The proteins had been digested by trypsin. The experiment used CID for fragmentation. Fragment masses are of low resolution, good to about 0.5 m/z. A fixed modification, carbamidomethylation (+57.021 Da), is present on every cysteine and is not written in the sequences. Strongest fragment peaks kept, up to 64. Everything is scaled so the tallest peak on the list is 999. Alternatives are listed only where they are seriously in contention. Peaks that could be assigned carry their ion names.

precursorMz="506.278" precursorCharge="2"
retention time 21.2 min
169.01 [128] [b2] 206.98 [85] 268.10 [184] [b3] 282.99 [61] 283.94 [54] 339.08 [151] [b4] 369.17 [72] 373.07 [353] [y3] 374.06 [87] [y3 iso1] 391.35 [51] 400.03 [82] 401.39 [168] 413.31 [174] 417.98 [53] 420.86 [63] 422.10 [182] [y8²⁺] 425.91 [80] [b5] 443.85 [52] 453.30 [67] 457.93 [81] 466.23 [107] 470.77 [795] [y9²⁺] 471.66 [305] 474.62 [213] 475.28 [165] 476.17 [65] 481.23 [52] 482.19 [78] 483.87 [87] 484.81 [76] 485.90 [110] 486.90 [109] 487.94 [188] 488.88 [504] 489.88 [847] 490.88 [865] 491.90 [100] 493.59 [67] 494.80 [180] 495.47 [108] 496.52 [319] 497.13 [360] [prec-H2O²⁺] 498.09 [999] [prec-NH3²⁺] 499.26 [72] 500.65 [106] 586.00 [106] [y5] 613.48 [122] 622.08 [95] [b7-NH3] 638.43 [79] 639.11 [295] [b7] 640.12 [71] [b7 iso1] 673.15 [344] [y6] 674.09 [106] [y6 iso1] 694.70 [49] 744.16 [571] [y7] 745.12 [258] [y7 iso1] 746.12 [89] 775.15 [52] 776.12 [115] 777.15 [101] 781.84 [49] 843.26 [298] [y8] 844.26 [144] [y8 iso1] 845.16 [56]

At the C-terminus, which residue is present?
It is lysine (K).

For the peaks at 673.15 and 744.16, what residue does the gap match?
Gap of 71.01 observed, consistent with residue mass 71.04 for alanine (A).

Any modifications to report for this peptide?
No reportable modification.

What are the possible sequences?
APVASNVPEK, 99%

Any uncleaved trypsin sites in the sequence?
None present.